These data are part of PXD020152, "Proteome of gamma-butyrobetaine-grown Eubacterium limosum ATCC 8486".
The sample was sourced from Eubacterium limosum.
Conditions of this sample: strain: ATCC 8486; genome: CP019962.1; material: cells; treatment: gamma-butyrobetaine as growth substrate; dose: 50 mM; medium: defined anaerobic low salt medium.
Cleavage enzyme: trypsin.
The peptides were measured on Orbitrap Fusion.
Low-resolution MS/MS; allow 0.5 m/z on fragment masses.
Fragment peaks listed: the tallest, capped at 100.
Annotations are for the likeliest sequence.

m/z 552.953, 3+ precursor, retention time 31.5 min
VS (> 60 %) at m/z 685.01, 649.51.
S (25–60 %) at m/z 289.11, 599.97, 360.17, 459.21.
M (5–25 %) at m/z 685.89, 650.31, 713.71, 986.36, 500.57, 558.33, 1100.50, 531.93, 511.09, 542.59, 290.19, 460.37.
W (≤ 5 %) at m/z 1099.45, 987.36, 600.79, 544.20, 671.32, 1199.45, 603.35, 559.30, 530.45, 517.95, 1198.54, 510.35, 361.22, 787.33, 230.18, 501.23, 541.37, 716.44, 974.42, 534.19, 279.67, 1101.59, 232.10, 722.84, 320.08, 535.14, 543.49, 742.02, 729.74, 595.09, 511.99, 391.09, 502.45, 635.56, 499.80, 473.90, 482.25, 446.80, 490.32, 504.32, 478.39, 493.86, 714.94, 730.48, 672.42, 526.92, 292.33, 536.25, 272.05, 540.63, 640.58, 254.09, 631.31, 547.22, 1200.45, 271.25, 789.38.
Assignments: nothing assigned
Ranking: unknown